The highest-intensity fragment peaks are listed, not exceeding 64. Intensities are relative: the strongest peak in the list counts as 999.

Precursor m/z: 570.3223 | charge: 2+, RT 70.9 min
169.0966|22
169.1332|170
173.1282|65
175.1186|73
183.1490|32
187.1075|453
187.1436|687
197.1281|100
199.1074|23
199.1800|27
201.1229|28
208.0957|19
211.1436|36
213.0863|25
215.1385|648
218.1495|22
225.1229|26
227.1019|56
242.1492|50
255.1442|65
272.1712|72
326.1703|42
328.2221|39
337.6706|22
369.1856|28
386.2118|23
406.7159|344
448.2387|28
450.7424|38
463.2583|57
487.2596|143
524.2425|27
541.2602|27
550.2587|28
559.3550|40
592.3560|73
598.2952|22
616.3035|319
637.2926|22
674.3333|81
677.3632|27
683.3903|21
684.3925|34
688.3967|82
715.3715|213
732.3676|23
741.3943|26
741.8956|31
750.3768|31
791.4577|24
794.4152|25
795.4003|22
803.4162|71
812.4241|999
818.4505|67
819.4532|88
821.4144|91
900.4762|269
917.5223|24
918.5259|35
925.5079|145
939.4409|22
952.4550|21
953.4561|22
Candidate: TLLPVETNPR, 99%
Mods: none
Elemental formula: C50H86N14O16
Precursor mass error: -4.0 ppm
Share of listed intensity explained: 64%
Bond coverage: 8 of 9
Protein match: Sporulation related protein (SPO2925, Q5LPC3)
Annotated peaks: y1 (175.1186), internal LP-28 (183.1490), a2 (187.1436), b2-18 (197.1281), internal LP (211.1436), b2 (215.1385), y2-17 (255.1442), y2 (272.1712), internal PVE (326.1703), b3 (328.2221), y3-17 (369.1856), y3 (386.2118), y7^2 (406.7159), y8^2 (463.2583), y4 (487.2596), internal PVETN (541.2602), y5-18 (598.2952), y5 (616.3035), y6 (715.3715), y7-18 (794.4152), y7-17 (795.4003), y7 (812.4241), y8 (925.5079)

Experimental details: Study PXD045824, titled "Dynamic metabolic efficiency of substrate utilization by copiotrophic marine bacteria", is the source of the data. Species listed for the study: Alteromonas macleodii and Ruegeria pomeroyi DSS-3. Sample conditions: strain: DSS-3; material: cells; medium: acetate. The protease used was trypsin. Which instrument? Orbitrap Fusion.